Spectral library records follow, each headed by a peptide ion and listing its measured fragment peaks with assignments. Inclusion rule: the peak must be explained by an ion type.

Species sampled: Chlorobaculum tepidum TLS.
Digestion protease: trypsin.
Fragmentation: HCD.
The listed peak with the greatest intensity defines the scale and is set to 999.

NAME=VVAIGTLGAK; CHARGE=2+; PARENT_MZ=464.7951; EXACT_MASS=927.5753
185.129 <47>[int AI] 199.144 <474>[b2] 200.139 <23>[y2-18] 218.150 <48>[y2] 254.150 <40>[int IGT-18]
270.181 <162>[b3] 272.161 <35>[int IGT] 275.171 <231>[y3] 329.182 <28>[int GTLG] 343.198 <71>[int AIGT]
388.256 <145>[y4] 489.303 <55>[y5] 528.315 <42>[y6-18] 546.325 <438>[y6] 659.408 <218>[y7]
712.436 <58>[y8-18] 730.445 <999>[y8] 829.513 <126>[y9]
END
Probability correct: 99%